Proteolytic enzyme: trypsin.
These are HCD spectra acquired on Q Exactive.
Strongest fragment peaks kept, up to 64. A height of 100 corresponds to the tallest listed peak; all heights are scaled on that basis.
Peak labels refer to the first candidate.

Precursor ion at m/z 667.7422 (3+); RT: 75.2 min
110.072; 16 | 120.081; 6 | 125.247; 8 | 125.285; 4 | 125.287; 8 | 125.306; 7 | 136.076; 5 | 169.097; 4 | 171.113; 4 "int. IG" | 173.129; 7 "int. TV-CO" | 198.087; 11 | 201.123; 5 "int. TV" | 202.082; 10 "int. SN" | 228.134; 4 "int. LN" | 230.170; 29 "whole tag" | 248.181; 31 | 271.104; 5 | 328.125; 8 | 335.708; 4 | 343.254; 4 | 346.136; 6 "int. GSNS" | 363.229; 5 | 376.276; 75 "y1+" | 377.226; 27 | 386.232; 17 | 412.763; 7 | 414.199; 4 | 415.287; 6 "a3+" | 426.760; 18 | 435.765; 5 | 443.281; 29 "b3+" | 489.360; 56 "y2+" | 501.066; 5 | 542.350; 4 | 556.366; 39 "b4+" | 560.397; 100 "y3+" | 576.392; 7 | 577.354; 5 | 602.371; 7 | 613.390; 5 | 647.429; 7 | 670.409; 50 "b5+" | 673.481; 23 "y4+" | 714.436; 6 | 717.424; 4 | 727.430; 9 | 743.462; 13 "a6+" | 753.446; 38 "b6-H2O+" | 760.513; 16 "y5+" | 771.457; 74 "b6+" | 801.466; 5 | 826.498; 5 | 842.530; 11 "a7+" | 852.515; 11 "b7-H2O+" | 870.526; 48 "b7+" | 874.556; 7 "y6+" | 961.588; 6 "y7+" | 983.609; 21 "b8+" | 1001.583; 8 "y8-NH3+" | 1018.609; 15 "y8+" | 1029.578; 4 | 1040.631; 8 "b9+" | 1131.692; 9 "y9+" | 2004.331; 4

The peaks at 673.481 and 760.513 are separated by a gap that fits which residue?
Spacing 87.032 -> serine (S), residue mass 87.032.

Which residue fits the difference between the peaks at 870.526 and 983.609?
It works out to 113.083, which fits leucine or isoleucine (L/I) (residue mass 113.084).

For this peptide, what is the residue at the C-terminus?
Lysine, written K.

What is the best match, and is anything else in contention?
* [TMT6plex]-GGVLNTVIGSNSIALK[TMT6plex], probability 99%
Likely interfering peptide: [TMT6plex]-AQLATSLDSLQASIK[TMT6plex], 3+, precursor 668.73. Ions: b3+ 542.350, y3+ 576.392, b4+ 613.390, y4+ 647.429, b5+ 714.436, b6+ 801.466, b8+ 1029.578